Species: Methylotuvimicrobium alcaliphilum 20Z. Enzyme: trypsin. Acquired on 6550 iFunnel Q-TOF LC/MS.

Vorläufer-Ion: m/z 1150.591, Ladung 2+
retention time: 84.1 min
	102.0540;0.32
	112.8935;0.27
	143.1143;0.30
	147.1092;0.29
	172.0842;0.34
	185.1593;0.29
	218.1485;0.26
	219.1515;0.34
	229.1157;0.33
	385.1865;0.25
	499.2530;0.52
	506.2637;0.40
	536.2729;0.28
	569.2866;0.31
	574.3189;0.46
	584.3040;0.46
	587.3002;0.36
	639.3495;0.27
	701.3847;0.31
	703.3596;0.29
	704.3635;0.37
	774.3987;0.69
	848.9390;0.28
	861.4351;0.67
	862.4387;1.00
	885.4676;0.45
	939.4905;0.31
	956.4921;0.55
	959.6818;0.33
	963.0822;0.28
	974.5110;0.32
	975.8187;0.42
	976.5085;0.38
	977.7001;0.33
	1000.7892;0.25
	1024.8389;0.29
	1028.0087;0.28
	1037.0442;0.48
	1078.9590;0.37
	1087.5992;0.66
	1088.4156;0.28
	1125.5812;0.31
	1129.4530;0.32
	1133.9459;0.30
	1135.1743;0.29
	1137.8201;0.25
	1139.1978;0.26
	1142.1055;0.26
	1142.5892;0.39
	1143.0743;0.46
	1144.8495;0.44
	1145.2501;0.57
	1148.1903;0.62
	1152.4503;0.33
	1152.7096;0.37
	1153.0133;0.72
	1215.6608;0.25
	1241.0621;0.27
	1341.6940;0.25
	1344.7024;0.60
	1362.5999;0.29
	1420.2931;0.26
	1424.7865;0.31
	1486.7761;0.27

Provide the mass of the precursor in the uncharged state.
It comes to 2299.167 Da, via (m/z − 1.00728) × 2.

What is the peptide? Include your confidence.
EVSSLALNAAEQILSAEIDQAK
Probability correct: 0.90

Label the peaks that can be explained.
ion	m/z
a1	102.05
y2	218.15
b2	229.12
b6-H2O	569.29
y5	574.32
b6	587.30
y6	703.36
y7	774.40
y16-NH3²⁺	848.94
y8	861.44
b9	885.47
b10-NH3	939.49
b10	956.49
y9	974.51
y10	1087.60
precursor-NH3²⁺	1142.11
y11	1215.66
y12	1344.70
y14	1486.78

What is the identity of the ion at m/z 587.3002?
You are looking at b6 at m/z 587.3002, which corresponds to the first 6 residues (EVSSLA), charge 1+.

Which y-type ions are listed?
y2, y5, y6, y7, y8, y9, y10, y11, y12 and y14.

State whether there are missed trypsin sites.
No missed cleavages.